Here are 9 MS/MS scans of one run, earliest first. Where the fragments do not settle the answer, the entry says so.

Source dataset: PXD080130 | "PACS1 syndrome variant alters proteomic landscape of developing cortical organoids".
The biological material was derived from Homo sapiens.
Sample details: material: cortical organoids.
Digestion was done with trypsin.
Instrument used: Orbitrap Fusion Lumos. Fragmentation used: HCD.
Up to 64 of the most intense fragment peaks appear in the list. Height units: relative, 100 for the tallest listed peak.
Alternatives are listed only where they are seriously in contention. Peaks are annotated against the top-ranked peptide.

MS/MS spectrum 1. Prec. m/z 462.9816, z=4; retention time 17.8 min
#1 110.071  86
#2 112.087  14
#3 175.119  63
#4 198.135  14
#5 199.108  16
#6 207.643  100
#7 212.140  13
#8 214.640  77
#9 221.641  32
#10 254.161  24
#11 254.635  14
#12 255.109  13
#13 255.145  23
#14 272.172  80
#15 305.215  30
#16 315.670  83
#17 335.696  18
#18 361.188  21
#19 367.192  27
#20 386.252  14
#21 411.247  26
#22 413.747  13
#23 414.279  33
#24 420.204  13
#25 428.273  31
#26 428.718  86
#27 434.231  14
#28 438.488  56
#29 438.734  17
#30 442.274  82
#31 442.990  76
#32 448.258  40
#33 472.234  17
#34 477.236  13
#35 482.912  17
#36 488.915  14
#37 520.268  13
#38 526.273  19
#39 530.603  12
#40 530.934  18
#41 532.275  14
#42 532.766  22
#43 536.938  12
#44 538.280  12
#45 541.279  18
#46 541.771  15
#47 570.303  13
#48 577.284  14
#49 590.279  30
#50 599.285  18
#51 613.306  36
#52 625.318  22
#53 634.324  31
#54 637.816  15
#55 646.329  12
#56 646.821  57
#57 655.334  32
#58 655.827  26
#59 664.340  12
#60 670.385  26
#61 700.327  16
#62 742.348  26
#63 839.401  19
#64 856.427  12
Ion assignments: 428.718 = y7(2+); 110.071 = H immonium; 315.670 = y5(2+); 442.274 = b1; 272.172 = y2; 214.640 = y3(2+); 175.119 = y1; 438.488 = p-98(4+); 448.258 = b5-98(2+); 613.306 = y5-17; 414.279 = a1; 221.641 = b1(2+); 655.334 = y11-98(2+); 428.273 = y3; 305.215 = tag ion; 411.247 = y3-17; 670.385 = b3; 742.348 = y6-17; 254.161 = y2-18; 255.145 = y2-17; 839.401 = y7-17; 526.273 = y4-17; 335.696 = b3(2+); 541.279 = y9-98(2+); 112.087 = R-17 immonium; 413.747 = b4(2+); 420.204 = y7-17(2+); 856.427 = y7
Proposed peptides: {"(tmtpro)-HLDRS(ph)PESDRPR": "confident"}
Modifications: a TMTpro tag on the N-terminus and phosphorylation on S5; Intensity explained: 58%; Measured neutral mass: 1847.897 Da; Order not fixed by the main ion series: L2-D3, P6-E7, S8-D9

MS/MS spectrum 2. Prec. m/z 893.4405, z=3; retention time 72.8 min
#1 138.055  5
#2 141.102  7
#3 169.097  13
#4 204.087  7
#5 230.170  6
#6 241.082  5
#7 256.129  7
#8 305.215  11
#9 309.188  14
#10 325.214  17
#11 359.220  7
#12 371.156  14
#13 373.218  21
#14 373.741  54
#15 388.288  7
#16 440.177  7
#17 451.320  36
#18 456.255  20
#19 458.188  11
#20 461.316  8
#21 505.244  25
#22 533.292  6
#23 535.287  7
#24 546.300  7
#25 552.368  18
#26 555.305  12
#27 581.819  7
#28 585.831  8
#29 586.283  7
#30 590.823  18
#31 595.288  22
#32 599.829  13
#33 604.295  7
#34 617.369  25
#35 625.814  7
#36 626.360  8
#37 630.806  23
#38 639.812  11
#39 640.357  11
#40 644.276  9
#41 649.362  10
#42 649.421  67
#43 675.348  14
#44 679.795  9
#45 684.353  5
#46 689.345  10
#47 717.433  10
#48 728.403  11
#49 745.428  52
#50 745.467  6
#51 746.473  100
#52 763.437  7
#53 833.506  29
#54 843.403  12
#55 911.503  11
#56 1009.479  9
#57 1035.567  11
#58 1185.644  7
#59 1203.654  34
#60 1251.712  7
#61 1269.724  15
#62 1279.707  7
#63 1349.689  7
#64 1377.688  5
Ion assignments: 746.473 = y4; 649.421 = y3; 373.741 = y4(2+); 745.428 = b4-98; 451.320 = y1; 1203.654 = y9; 833.506 = y5; 617.369 = b3-98; 505.244 = b6-98(2+); 373.218 = b4-98(2+); 552.368 = y2; 325.214 = y3(2+); 309.188 = b3-98(2+); 371.156 = internal PASD; 169.097 = internal PA; 843.403 = b4; 458.188 = internal PASDS; 305.215 = tag ion; 1035.567 = y7; 639.812 = b9-98(2+); 689.345 = b10-98(2+); 1009.479 = b6-98; 679.795 = b9-18(2+); 644.276 = b8-18(2+); 461.316 = b1; 1185.644 = y9-18; 604.295 = b8-98(2+); 256.129 = internal PAS; 141.102 = internal PA-28; 1377.688 = b10-98
Proposed peptides: {"(tmtpro)-RSS(ph)QPS(ph)PTAVPASDSPPTK(tmtpro)": "leaning", "(tmtpro)-RS(ph)SQPS(ph)PTAVPASDSPPTK(tmtpro)": "doubtful"}
Measured neutral mass: 2677.300 Da

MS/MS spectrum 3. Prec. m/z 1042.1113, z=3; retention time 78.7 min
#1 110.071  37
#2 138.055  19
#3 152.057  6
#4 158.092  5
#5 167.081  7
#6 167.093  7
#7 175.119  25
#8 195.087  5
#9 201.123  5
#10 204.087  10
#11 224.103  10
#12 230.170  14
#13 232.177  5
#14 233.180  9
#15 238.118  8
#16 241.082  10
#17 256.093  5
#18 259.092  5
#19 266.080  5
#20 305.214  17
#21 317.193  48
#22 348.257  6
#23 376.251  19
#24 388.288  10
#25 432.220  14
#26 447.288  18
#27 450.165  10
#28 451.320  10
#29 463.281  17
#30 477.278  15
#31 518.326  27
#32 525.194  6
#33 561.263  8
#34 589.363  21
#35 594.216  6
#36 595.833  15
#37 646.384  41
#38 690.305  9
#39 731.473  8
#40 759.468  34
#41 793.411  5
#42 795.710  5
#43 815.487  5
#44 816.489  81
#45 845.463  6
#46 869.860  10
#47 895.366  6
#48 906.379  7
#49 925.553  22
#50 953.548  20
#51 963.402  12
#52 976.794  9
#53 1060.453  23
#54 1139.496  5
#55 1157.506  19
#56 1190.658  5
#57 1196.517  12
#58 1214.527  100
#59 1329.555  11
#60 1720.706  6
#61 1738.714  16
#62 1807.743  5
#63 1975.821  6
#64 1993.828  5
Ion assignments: 1214.527 = y12; 816.489 = b7; 317.193 = y3; 646.384 = b5; 110.071 = H immonium; 759.468 = b6; 518.326 = b3; 175.119 = y1; 1060.453 = y10; 925.553 = a8; 589.363 = b4; 953.548 = b8; 376.251 = b1; 1157.506 = y11; 447.288 = b2; 305.214 = tag ion; 1738.714 = y18-98; 595.833 = b11-98(2+); 477.278 = b8(2+); 432.220 = y4; 963.402 = y9; 1196.517 = y12-18; 1329.555 = y13; 241.082 = internal EE-18; 869.860 = y18-98(2+); 690.305 = y6; 561.263 = y5; 731.473 = a6; 167.093 = internal GH-28; 906.379 = y8; 348.257 = a1; 1139.496 = y11-18; 1190.658 = b11-98; 195.087 = internal GH; 259.092 = internal EE; 158.092 = y1-17
Proposed peptides: {"(tmtpro)-AAAAGLGHPAS(ph)PGGS(ph)EDGPPGSEEEDAAR": "confident"}
Modifications: a TMTpro tag on the N-terminus, phosphorylation on S11 and phosphorylation on S15; Intensity explained: 77%; Measured neutral mass: 3123.312 Da; Order not fixed by the main ion series: P9-E16, S22-E23

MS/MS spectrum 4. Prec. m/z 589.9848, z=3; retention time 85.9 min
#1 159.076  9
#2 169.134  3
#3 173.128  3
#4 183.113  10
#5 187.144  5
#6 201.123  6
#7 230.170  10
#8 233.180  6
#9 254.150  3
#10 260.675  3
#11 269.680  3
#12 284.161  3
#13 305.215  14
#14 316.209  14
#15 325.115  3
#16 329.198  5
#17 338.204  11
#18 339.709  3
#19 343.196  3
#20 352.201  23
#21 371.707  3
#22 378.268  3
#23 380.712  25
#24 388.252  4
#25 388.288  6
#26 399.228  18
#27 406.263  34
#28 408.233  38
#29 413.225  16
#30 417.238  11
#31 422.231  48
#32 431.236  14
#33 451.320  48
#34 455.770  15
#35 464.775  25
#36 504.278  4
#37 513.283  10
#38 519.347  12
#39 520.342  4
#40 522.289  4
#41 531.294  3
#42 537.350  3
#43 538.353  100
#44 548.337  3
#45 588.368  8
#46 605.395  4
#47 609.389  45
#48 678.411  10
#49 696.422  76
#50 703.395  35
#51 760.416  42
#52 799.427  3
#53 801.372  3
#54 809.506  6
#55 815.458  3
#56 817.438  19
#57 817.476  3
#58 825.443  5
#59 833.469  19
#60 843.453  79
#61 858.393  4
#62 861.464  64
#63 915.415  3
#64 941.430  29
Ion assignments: 538.353 = y2; 696.422 = y4; 861.464 = b6-98; 451.320 = y1; 609.389 = y3; 760.416 = b5-98; 703.395 = b4-98; 406.263 = b1; 941.430 = b6-18; 305.215 = tag ion; 519.347 = b2; 183.113 = internal IS-18; 678.411 = y4-18; 159.076 = internal GT; 588.368 = b3-98; 809.506 = y5; 201.123 = internal IS; 520.342 = y2-18; 858.393 = b5; 173.128 = internal IS-28; 339.709 = y4-18(2+); 269.680 = y2(2+); 801.372 = b4; 378.268 = a1; 260.675 = y2-18(2+)
Proposed peptides: {"(tmtpro)-TIS(ph)DGTISASK(tmtpro)": "confident"}
Modifications: a TMTpro tag on the N-terminus, phosphorylation on S3 and a TMTpro tag on K11; Intensity explained: 55%; Measured neutral mass: 1766.933 Da; Order not fixed by the main ion series: S3-D4

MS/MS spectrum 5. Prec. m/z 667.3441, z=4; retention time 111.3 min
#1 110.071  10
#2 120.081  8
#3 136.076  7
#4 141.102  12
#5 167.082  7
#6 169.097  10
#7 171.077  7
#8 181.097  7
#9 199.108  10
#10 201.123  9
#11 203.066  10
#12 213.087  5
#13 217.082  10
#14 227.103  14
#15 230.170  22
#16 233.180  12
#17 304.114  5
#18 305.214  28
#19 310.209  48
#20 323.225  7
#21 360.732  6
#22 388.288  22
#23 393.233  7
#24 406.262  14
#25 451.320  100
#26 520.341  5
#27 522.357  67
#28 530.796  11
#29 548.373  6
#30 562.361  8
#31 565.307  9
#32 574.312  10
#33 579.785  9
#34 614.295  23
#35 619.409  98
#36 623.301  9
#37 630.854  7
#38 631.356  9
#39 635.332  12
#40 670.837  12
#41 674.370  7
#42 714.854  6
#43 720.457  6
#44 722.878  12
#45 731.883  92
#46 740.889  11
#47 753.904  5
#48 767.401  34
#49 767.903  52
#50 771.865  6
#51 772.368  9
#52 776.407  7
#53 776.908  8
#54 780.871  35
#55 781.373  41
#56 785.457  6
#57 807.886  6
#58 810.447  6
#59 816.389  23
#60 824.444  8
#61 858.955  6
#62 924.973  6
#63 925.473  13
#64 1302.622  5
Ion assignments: 451.320 = y1; 619.409 = y3; 731.883 = b11-98(2+); 522.357 = y2; 767.903 = b12-98(2+)+i; 310.209 = y3(2+); 781.373 = b11(2+)+i; 780.871 = b11(2+); 767.401 = b12-98(2+); 305.214 = tag ion; 816.389 = b12(2+); 614.295 = b8-18(2+); 406.262 = b1; 925.473 = b15-98(2+)+i; 141.102 = internal PA-28; 670.837 = b9-18(2+); 530.796 = b7-98(2+); 199.108 = internal TP; 169.097 = internal PA; 203.066 = internal SD; 574.312 = b8-98(2+); 217.082 = internal DT; 623.301 = b8(2+); 772.368 = b11-18(2+)+i; 579.785 = b7(2+); 631.356 = b9-98(2+)+i; 201.123 = internal SL; 562.361 = b2; 120.081 = F immonium; 674.370 = b10-98(2+); 393.233 = b5-98(2+); 630.854 = b9-98(2+); 181.097 = internal TP-18; 720.457 = y4; 771.865 = b11-18(2+); 924.973 = b15-98(2+); 785.457 = b5-98; 360.732 = y4(2+); 304.114 = internal SDT
Proposed peptides: {"(tmtpro)-TRPGS(ph)FQSLSDALSDTPAK(tmtpro)": "fairly confident"}
Modifications: a TMTpro tag on the N-terminus, phosphorylation on S5 and a TMTpro tag on K19; Intensity explained: 80%; Measured neutral mass: 2665.347 Da; Order not fixed by the main ion series: P3-Q7, L9-D11, L13-D15

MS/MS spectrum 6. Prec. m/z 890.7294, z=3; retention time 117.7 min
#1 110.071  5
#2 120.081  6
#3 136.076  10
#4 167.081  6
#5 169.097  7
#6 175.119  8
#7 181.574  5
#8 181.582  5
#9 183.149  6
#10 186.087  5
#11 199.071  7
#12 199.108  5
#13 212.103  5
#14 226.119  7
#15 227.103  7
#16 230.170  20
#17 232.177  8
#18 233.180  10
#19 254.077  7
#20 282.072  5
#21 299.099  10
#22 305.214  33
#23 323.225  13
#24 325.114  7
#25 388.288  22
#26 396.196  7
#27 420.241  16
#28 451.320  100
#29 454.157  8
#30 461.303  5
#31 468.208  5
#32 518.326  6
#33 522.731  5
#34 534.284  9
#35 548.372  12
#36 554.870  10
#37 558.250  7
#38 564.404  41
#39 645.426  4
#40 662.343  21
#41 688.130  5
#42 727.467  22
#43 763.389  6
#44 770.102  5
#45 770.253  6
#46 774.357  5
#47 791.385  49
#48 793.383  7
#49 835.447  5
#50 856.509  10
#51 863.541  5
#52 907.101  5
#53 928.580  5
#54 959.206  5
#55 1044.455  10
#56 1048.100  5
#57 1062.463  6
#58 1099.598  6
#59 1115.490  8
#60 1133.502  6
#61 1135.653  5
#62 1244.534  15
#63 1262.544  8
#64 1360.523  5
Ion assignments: 451.320 = y1; 791.385 = b4; 564.404 = y2; 305.214 = tag ion; 727.467 = y3; 662.343 = b3; 420.241 = b1; 856.509 = y4; 136.076 = Y immonium; 534.284 = b2; 1262.544 = b9-98; 1062.463 = b7-98; 1099.598 = y7-98; 1133.502 = b8-98; 763.389 = a4; 774.357 = b4-17; 1360.523 = b9
Proposed peptides: {"(tmtpro)-DNQESS(ph)DAELS(ph)SSEYIK(tmtpro)": "doubtful", "(tmtpro)-DNQESS(ph)DAELSS(ph)SEYIK(tmtpro)": "doubtful", "(tmtpro)-DNQESS(ph)DAELSSS(ph)EYIK(tmtpro)": "doubtful", "(tmtpro)-DNQES(ph)SDAELS(ph)SSEYIK(tmtpro)": "doubtful"}
Measured neutral mass: 2669.166 Da

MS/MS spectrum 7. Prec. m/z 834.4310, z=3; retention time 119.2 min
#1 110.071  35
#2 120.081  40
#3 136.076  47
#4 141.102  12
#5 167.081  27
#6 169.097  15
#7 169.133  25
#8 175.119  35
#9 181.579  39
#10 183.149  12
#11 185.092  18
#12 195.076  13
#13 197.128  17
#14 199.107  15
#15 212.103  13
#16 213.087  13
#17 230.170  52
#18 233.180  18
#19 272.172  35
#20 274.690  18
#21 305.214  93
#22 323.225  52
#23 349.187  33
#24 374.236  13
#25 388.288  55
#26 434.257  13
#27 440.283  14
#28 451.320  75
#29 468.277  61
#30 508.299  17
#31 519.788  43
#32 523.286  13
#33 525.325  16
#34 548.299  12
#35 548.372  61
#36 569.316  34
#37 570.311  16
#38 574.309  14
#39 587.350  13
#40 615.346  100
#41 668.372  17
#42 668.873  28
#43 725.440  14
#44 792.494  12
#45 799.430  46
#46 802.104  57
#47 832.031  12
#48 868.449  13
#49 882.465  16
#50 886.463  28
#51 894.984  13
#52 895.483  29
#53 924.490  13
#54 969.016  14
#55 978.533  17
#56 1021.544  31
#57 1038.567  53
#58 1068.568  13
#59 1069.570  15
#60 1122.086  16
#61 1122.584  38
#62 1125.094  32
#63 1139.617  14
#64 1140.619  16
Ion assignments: 615.346 = b2; 305.214 = tag ion; 468.277 = b1; 1038.567 = y9; 136.076 = Y immonium; 799.430 = b4; 519.788 = y9(2+); 120.081 = F immonium; 1122.584 = y10-17; 175.119 = y1; 272.172 = y2; 1021.544 = y9-17; 886.463 = b5; 167.081 = internal PS-18; 169.133 = internal PV-28; 185.092 = internal PS; 197.128 = internal PV; 668.372 = y12(2+); 508.299 = y4-17; 525.325 = y4; 1140.619 = y10+i; 570.311 = y10(2+); 1069.570 = b7-98+i; 199.107 = internal TP; 440.283 = a1; 725.440 = y6; 1139.617 = y10; 587.350 = a2; 894.984 = y17-98(2+); 1068.568 = b7-98; 924.490 = y8-17; 868.449 = b5-18
Proposed peptides: {"(tmtpro)-YFPSSLS(ph)PVTPSESLPRPR": "confident"}
Modifications: a TMTpro tag on the N-terminus and phosphorylation on S7; Intensity explained: 53%; Measured neutral mass: 2500.271 Da; Order not fixed by the main ion series: P3-S4, L6-S7, P8-V9, P11-E13, S14-L15, P16-R17

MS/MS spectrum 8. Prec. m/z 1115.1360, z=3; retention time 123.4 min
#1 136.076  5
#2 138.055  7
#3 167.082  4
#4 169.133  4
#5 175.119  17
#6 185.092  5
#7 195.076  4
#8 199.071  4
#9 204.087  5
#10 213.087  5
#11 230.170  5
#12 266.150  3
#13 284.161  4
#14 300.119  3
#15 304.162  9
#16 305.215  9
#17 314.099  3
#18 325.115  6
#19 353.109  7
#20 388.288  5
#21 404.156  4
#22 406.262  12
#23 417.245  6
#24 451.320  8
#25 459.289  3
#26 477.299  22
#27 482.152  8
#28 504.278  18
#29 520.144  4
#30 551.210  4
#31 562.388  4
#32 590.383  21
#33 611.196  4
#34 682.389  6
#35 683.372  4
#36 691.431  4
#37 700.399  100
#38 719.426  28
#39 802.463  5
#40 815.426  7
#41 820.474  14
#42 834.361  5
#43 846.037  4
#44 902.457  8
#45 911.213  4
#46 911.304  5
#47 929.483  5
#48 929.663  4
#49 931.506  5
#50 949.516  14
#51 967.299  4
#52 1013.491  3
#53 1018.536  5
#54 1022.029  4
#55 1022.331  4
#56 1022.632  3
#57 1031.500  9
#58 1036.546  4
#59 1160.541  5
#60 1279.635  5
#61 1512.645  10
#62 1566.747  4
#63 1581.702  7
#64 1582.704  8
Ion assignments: 700.399 = y6; 719.426 = b4; 477.299 = b2; 590.383 = b3; 504.278 = y4; 175.119 = y1; 949.516 = b6; 820.474 = b5; 406.262 = b1; 1031.500 = y9; 304.162 = y2; 305.215 = tag ion; 902.457 = y8; 815.426 = y7; 682.389 = y6-18; 417.245 = y3; 213.087 = internal DP; 185.092 = internal DP-28; 931.506 = b6-18; 1018.536 = b7-18; 1279.635 = b9; 802.463 = b5-18; 1160.541 = y10; 691.431 = a4; 284.161 = internal PVS; 1566.747 = b12; 683.372 = y6-17; 1036.546 = b7; 562.388 = a3; 459.289 = b2-18; 300.119 = internal SDP; 1013.491 = y9-18; 266.150 = internal PVS-18
Proposed peptides: {"(tmtpro)-TALETESQDSAEPS(ph)GS(ph)EEESDPVSLER": "fairly confident", "(tmtpro)-TALETESQDS(ph)AEPSGS(ph)EEESDPVSLER": "doubtful", "(tmtpro)-TALETESQDS(ph)AEPS(ph)GSEEESDPVSLER": "doubtful"}
Modifications: a TMTpro tag on the N-terminus, phosphorylation on S14 and phosphorylation on S16; Intensity explained: 70%; Measured neutral mass: 3342.386 Da; Order not fixed by the main ion series: Q8-D9, S10-E12, P13-E17, P22-V23

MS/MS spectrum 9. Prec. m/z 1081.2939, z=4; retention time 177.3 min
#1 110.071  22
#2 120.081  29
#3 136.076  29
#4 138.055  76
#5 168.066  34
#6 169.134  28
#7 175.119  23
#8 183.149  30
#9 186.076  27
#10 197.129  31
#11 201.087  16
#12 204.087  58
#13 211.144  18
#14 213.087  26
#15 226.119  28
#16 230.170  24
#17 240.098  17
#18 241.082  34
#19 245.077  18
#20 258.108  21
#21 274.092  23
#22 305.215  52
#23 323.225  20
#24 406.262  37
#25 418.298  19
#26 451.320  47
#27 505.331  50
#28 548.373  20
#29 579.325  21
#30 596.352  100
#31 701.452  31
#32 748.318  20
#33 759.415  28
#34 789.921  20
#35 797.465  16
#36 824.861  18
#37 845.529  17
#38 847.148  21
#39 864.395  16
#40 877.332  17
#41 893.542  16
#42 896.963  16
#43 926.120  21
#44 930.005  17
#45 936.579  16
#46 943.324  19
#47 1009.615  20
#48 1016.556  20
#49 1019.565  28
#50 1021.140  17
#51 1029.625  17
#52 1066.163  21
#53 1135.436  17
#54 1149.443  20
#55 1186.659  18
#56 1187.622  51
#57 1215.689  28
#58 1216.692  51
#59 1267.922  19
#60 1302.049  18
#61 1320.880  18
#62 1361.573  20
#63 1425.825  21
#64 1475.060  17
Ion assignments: 596.352 = y5; 305.215 = tag ion; 1187.622 = b9-98; 505.331 = b2; 406.262 = b1; 701.452 = b4; 120.081 = F immonium; 136.076 = Y immonium; 1019.565 = y8; 759.415 = y6; 1215.689 = y10; 175.119 = y1; 1425.825 = y12; 579.325 = y5-17
Proposed peptides: {"(tmtpro)-TVPVS(ph)SNDTPPSALQEAAPLTSSM(ox)DPLPVFLYPPVQR": "tentative", "(tmtpro)-TVPVSSNDT(ph)PPSALQEAAPLTSSM(ox)DPLPVFLYPPVQR": "doubtful", "(tmtpro)-TVPVSS(ph)NDTPPSALQEAAPLTSSM(ox)DPLPVFLYPPVQR": "doubtful"}
Measured neutral mass: 4321.146 Da